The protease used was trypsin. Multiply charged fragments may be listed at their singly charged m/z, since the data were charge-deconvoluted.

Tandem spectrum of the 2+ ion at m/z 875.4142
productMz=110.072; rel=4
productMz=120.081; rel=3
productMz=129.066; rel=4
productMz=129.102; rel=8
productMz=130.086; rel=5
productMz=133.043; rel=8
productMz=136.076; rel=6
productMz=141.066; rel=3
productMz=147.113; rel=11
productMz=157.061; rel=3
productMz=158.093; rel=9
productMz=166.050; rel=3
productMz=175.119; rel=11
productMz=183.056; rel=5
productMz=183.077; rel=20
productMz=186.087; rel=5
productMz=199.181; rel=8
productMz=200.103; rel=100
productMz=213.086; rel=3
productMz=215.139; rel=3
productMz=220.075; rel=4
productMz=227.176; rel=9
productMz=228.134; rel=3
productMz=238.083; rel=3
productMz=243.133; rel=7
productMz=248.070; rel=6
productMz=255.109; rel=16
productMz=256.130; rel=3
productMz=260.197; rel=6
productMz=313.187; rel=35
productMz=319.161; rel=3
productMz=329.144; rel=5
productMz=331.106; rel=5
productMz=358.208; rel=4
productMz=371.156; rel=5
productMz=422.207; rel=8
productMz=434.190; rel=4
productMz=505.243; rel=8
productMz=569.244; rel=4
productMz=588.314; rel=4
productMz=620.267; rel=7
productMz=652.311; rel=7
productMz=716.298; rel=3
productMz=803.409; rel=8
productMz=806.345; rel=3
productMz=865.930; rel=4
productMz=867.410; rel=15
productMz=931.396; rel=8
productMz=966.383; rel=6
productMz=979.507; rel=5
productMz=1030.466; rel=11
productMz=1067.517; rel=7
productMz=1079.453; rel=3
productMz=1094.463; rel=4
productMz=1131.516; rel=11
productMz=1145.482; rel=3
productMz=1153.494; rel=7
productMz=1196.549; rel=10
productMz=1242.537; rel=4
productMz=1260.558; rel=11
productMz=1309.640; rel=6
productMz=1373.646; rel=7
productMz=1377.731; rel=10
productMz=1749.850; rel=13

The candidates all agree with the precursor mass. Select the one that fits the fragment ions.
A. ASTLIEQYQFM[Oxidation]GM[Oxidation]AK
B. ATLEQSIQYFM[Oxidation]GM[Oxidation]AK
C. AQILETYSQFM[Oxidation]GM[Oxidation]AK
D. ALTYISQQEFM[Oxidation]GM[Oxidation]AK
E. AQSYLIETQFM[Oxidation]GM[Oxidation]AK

AQILETYSQFM[Oxidation]GM[Oxidation]AK, option C. Matched b and y fragment ions: 4 for A, 4 for B, 7 for C, 4 for D and 5 for E.

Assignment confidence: secure, 99%
Interpreted peaks:
120.08  Imm-F
129.10  y1-H2O
130.09  y1-NH3
136.08  Imm-Y
147.11  y1
183.08  b2-NH3
200.10  b2
313.19  b3
358.21  y4-CH4SO
422.21  y4
505.24  y5-CH4SO
569.24  y5
652.31  y6-CH4SO
931.40  y8
1030.47  y9-CH4SO
1094.46  y9
1131.52  y10-CH4SO
1260.56  y11-CH4SO
1373.65  y12-CH4SO